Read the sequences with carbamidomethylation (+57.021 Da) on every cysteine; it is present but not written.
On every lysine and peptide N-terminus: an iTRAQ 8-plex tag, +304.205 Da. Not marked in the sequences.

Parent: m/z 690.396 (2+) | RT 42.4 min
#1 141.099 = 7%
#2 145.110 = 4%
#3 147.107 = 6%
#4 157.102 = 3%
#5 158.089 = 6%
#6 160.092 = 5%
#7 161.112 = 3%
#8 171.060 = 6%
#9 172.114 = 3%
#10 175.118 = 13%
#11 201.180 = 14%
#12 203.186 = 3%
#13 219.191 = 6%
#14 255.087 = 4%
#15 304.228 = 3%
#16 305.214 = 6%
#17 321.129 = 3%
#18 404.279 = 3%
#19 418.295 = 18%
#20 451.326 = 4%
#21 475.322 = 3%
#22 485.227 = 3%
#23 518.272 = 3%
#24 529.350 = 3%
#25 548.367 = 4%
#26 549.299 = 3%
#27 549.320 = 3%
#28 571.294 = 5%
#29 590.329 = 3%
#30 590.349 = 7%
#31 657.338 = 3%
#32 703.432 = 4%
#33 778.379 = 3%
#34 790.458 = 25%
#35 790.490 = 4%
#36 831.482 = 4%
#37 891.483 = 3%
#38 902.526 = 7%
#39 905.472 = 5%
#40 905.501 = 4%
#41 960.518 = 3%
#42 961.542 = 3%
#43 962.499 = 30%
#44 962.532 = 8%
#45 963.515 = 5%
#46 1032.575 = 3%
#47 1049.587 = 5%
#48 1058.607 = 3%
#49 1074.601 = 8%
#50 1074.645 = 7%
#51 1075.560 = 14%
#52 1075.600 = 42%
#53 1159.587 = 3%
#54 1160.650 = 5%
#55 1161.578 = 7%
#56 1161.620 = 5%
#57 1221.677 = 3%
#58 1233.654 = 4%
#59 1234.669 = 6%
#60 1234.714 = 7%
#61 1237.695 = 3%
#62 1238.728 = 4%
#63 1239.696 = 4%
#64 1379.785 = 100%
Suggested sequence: IGDLQAFVGR
Confidence: secure
Modified residues: only the fixed ones
Monoisotopic mass: 1378.7876 Da
Intensity explained: 48%
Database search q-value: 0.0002
Protein: Amino acid transporter heavy chain SLC3A2 (Slc3a2, P10852)
Taxon: Mus musculus
Precursor neutral mass: 1378.777 Da
Ion assignments:
- y1-17, 158.09
- y1, 175.12
- tag ion, 305.21
- b1, 418.30
- b2, 475.32
- y5, 549.32
- b3, 590.35
- b4, 703.43
- y7, 790.46
- b5, 831.48
- b6, 902.53
- y8, 905.47
- y9, 962.50
- b7-17, 1032.58
- b7, 1049.59
- prec, 1379.79

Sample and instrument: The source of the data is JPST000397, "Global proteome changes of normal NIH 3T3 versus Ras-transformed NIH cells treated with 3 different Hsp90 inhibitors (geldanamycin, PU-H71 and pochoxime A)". Material from Mus musculus was analysed. The sample: material: cultured fibroblast cells; time: 24 h treatment; medium: DMEM with 10% fetal bovine serum; mixed in run: normal NIH-3T3 and Ras-transformed NIH-3T3 cells treated with vehicle (DMSO), geldanamycin, PU-H71 or pochoxime A. The proteins had been digested by trypsin. Instrument | TripleTOF 5600.